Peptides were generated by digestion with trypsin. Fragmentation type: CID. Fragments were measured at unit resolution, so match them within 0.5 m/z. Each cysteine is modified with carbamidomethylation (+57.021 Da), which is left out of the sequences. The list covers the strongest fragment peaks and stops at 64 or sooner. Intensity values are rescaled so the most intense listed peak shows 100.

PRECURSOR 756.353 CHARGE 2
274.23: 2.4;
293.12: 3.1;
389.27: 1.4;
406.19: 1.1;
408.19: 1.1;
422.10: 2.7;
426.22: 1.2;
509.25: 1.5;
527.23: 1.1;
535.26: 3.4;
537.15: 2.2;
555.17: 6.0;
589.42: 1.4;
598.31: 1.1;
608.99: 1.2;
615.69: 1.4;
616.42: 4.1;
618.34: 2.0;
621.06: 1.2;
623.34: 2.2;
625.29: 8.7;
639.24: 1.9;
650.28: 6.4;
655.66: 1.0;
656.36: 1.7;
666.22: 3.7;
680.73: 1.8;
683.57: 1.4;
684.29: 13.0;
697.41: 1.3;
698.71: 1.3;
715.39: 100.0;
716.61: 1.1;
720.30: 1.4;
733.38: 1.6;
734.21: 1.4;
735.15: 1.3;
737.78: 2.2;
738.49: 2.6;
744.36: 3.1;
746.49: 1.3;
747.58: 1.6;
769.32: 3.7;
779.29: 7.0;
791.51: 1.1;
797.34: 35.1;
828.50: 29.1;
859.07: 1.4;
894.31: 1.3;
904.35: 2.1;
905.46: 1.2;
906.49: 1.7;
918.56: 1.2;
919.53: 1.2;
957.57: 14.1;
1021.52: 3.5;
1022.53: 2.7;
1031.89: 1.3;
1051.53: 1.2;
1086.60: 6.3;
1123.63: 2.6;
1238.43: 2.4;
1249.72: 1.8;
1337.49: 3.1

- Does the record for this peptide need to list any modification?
  Negative.

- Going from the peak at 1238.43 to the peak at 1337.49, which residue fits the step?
  The residue matching the gap of 99.06 is valine (V), residue mass 99.07.

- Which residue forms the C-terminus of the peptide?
  R = arginine.

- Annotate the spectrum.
  274.23 [y2 +VR], 618.34 [y5 +TQD], 715.39 [y6 +P], 828.50 [y7 +L], 957.57 [y8 +E], 1086.60 [y9 +E], 625.29 [y10(2+) +Y], 555.17 [b4], 684.29 [b5 +E], 797.34 [b6 +L], 1123.63 [b9 +PTQ], 1238.43 [b10 +D], 1337.49 [b11 +V], 616.42 [y10-H2O(2+)], 537.15 [b4-H2O], 666.22 [b5-H2O], 779.29 [b6-H2O], 769.32 [a6]

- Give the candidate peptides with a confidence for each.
  FDYEELPTQDVR
Est. probability: 99%
Alternatives: -

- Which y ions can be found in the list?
  y2, y5, y6, y7, y8, y9 and y10.

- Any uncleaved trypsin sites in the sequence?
  The peptide contains none.